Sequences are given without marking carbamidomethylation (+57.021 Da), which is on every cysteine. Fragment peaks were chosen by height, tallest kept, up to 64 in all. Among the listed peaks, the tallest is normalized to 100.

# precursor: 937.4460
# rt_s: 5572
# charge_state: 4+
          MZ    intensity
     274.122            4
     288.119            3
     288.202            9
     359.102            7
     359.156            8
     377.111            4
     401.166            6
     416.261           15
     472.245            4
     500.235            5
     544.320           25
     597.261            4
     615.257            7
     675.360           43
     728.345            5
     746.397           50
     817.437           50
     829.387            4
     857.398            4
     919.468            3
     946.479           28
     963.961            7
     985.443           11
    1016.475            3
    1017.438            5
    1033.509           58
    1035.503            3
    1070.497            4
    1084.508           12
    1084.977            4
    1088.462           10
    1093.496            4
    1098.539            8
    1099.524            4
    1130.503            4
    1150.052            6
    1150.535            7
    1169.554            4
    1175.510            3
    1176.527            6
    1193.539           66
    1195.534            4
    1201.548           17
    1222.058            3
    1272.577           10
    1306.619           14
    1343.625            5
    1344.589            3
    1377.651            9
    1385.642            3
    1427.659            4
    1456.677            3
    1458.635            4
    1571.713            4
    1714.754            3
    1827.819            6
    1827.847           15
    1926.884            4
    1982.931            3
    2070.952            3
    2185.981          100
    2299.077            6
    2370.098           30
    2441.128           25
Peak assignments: 288.202 = y2 +IR | 416.261 = y3 +Q | 544.320 = y4 +Q | 675.360 = y5 +M | 746.397 = y6 +A | 817.437 = y7 +A | 946.479 = y8 +E | 1033.509 = y9 +S | 1193.539 = y10 +C | 1306.619 = y11 +L | 1377.651 = y12 +A | 1070.497 = y20++ | 401.166 = b4 | 500.235 = b5 +V | 615.257 = b6 +D | 728.345 = b7 +L | 857.398 = b8 +E | 985.443 = b9 +Q | 1098.539 = b10 +I | 1169.554 = b11 +A | 1827.847 = b17 | 1926.884 = b18 +V | 963.961 = b18++ | 2070.952 = b20 +GS | 2185.981 = b21 +D | 1093.496 = b21++ | 2299.077 = b22 +I | 1150.052 = b22++ | 2370.098 = b23 +A | 2441.128 = b24 +A | 1016.475 = y9-NH3 | 1175.510 = y10-H2O | 1176.527 = y10-NH3 | 597.261 = b6-H2O | 1084.508 = b21-H2O++ | 1084.977 = b21-NH3++ | 1456.677 = b28-H2O++ | 829.387 = a8 | 274.122 = internal LC | 288.119 = internal SEA | 359.102 = internal CSE-H2O | 359.156 = internal VGSD | 377.111 = internal CSE
Candidate sequences:
1. LGDDVDLEQIAAETHGYVGSDIAALCSEAAMQQIR, 0.99
Modified residues: only the fixed ones | Elemental formula: C157H252N44O58S2 | Monoisotopic mass: 3745.7564 Da | Precursor mass error: -0.4 ppm | Explained intensity: 86% | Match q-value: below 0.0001 | Organism: Sordaria macrospora | Measured neutral mass: 3745.755 Da | Residues whose order the peaks leave open: L1-D4, A12-H15, G16-Y17, G19-S20, I34-R35

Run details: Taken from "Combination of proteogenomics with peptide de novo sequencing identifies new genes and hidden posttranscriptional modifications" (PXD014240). Sample source (organism): Sordaria macrospora. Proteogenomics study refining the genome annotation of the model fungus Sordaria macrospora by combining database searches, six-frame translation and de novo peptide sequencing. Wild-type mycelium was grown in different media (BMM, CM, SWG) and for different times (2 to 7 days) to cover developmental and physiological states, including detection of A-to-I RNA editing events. Sample conditions: strain: R19027 (wild type); genotype: wild type; genome: PRJNA391581; material: mycelium; time: 7 days; medium: BMM liquid medium; method: trypsin digestion, pH 8. Enzymatic digestion was performed using trypsin.